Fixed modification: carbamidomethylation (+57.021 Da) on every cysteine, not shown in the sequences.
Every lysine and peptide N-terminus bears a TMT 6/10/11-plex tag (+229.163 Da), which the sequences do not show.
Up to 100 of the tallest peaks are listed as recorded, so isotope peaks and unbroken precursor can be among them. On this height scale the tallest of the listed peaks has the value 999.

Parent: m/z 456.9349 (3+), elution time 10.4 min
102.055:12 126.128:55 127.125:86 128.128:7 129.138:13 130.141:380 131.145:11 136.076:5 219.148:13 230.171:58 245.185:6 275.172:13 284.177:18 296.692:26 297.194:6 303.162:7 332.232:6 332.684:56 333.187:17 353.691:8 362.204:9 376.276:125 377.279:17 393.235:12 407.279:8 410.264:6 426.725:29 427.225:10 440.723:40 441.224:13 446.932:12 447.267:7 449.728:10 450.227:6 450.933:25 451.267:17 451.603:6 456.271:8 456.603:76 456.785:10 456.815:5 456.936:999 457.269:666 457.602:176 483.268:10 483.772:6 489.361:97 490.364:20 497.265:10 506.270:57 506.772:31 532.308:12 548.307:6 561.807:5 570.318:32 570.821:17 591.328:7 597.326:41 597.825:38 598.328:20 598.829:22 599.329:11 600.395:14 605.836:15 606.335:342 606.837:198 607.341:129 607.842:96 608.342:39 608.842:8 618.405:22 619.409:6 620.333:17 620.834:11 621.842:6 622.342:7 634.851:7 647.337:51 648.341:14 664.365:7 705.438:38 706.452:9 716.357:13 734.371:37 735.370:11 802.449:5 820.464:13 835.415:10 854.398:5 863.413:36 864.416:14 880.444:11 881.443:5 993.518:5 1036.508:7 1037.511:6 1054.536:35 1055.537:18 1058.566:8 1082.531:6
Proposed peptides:
1) YRDSELK, probability 0.99
Mods: only the fixed ones
Chemical formula: C55[13C]8H103N13[15N]2O18
Theoretical neutral mass: 1367.7815 Da
Mass error: +1.0 ppm
Intensity explained: 67%
Backbone bonds with an ion: 6 of 6
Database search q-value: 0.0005
From protein: Pherophorin domain-containing protein (CHLRE_17g705500v5, A0A2K3CP83)
Order not fixed by the main ion series: none
Fragment annotation:
102.06: Imm-E
126.13: reporter
127.13: reporter
128.13: reporter
129.14: reporter
130.14: reporter
131.15: reporter
136.08: Imm-Y
230.17: whole tag
245.19: y2++
275.17: b2++
332.68: b3++
333.19: b3++ isotope
376.28: y1
377.28: y1 isotope
393.24: b1
440.72: b5++
441.22: b5++ isotope
450.93: precursor-H2O+++
451.27: precursor-H2O+++ isotope
451.60: precursor-H2O+++ 2nd isotope
456.94: precursor+++
457.27: precursor+++ isotope
457.60: precursor+++ 2nd isotope
489.36: y2
490.36: y2 isotope
497.27: b6++
532.31: b2-NH3
600.40: y3-H2O
618.41: y3
619.41: y3 isotope
647.34: b3-NH3
648.34: b3-NH3 isotope
664.37: b3
705.44: y4
734.37: b4-NH3
735.37: b4-NH3 isotope
802.45: y5-H2O
820.46: y5
863.41: b5-NH3
864.42: b5-NH3 isotope
880.44: b5
881.44: b5 isotope
993.52: b6

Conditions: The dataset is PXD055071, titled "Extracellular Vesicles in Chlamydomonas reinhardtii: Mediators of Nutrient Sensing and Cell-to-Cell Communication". Sampled organism(s): Chlamydomonas reinhardtii. Peptides were produced with trypsin as the protease. Instrument: Orbitrap Fusion; fragmentation: HCD.